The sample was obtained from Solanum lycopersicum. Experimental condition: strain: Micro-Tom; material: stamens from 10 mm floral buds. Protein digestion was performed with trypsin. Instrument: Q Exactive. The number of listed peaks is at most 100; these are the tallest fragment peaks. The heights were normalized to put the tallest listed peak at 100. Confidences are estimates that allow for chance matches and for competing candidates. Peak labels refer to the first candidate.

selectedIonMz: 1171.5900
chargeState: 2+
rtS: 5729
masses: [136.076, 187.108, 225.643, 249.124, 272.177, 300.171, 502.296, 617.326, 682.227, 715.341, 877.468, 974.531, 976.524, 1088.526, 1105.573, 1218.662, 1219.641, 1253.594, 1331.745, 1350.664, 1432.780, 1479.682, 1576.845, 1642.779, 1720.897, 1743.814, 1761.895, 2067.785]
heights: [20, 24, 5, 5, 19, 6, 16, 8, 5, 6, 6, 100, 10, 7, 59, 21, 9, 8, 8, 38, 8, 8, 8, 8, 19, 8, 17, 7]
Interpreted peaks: 502.296 = y4 | 617.326 = y5 +D | 877.468 = y7 +FL | 974.531 = y8 +P | 1105.573 = y9 +M | 1218.662 = y10 +I | 1331.745 = y11 +L | 1432.780 = y12 +T | 1576.845 = y14 +GS | 1720.897 = y16 +GS | 715.341 = int(PFLDNQ) | 136.076 = Y immonium
Ranked matches:
1. VGYSSQGSGSTLIMPFLDNQLK	0.90
Modifications: none; Precursor error: +1.3 ppm; Share of listed intensity explained: 60%; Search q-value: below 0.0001; Taxon: Solanum lycopersicum; Observed mass: 2341.165 Da; Order taken from the database: V1-Q6, G7-S8, G9-S10, F16-L17, N19-K22